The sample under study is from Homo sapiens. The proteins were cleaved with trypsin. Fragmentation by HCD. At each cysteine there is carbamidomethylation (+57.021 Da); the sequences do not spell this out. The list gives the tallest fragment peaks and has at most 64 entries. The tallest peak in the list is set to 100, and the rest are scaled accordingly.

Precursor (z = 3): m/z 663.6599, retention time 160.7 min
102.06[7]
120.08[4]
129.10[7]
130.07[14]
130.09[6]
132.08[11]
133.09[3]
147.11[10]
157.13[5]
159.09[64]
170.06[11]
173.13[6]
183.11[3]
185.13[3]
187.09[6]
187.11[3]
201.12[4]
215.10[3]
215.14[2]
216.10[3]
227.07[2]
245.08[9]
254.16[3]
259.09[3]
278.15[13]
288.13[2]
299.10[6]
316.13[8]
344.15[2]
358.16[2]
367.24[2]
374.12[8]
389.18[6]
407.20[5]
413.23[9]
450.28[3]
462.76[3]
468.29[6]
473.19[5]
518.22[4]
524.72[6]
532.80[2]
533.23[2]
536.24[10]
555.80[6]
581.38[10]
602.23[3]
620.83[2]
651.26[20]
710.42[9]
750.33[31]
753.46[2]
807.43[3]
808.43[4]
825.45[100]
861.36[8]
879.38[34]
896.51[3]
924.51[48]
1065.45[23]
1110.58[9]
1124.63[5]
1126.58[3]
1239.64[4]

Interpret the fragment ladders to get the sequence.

The precursor appears at m/z 663.6599 with charge 3+; its neutral mass is 1987.958 Da.

y series, C-terminal residue first, counted from water plus a proton (19.018):
y1 147.11: +128.09 = K
y2 278.15: +131.04 = M
y3 407.20: +129.05 = E
y4 536.24: +129.04 = E
y5 651.26: +115.02 = D
y6 750.33: +99.07 = V
y7 879.38: +129.05 = E
y8 1065.45: +186.07 = W
Whole peptide (MH+) minus the last y ion: 923.52 = an open gap

From a start of one proton (1.007), the b ions read from the N-terminal end:
b2 254.16: +253.15 = maybe P + R; order not shown
b3 367.24: +113.08 = L/I
b4 468.29: +101.05 = T
b5 581.38: +113.09 = L/I
b6 710.42: +129.04 = E
b7 825.45: +115.03 = D
b8 924.51: +99.06 = V
b9 1110.58: +186.07 = W
b10 1239.64: +129.06 = E

Combined: [253.15 Da]LTLEDVWEVDEEMK. These steps give only the mass of each gap. L stands for leucine or isoleucine, which have the same mass.

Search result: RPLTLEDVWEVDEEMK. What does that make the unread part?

RP accounts for the 253.15 gap (calc. 253.154).
The whole peptide comes to 1987.956 Da, against 1987.958 measured.

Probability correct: 0.99
Identified fragments:
  147.11 y1+
  278.15 y2+
  407.20 y3+
  536.24 y4+
  651.26 y5+
  750.33 y6+
  879.38 y7+
  1065.45 y8+
  533.23 y8++
  254.16 b2+
  367.24 b3+
  468.29 b4+
  581.38 b5+
  710.42 b6+
  825.45 b7+
  413.23 b7++
  924.51 b8+
  462.76 b8++
  1110.58 b9+
  555.80 b9++
  1239.64 b10+
  129.10 y1-H2O+
  130.09 y1-NH3+
  389.18 y3-H2O+
  518.22 y4-H2O+
  861.36 y7-H2O+
  524.72 y8-NH3++
  450.28 b4-H2O+
  807.43 b7-H2O+
  808.43 b7-NH3+
  896.51 a8+
  187.11 internal DV-CO
  215.10 internal DV
  215.14 internal LT
  227.07 internal ED-H2O
  245.08 internal ED
  259.09 internal EE
  288.13 internal WE-CO
  316.13 internal WE
  344.15 internal EDV
  358.16 internal LED
  374.12 internal DEE
  473.19 internal EVDE
  102.06 imm E
  159.09 imm W